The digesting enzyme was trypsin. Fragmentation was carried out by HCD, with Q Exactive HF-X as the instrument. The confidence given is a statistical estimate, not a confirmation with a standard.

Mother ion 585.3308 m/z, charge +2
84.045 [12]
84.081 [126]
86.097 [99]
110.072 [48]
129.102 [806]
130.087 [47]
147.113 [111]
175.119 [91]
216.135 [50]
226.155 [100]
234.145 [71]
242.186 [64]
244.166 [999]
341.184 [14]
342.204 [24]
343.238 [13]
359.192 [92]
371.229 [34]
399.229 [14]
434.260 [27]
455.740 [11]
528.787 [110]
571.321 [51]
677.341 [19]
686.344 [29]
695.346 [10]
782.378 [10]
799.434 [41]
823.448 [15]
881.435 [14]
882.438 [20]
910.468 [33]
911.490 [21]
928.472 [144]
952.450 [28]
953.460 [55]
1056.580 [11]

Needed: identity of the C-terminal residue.
That is lysine (K).

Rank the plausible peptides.
1. IKELDHSISK, probability 99%

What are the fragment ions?
147.113: y_1
234.145: y_2
434.260: y_4
571.321: y_5
686.344: y_6
799.434: y_7
928.472: y_8
528.787: y_9^2
242.186: b_2
371.229: b_3
129.102: y_1-18
130.087: y_1-17
216.135: y_2-18
910.468: y_8-18
455.740: y_8-18^2
343.238: a_3
84.045: imm(E-18)
84.081: imm(K-17)
86.097: imm(L/I)
110.072: imm(H)

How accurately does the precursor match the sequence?
+1.6 ppm, based on a calculated m/z of 585.3299.

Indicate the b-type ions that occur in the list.
b2 and b3.

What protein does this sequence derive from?
Structural maintenance of chromosomes protein 2 (Smc2, Q8CG48), residues 910 to 919.

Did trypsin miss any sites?
1; cleavage was missed after K2.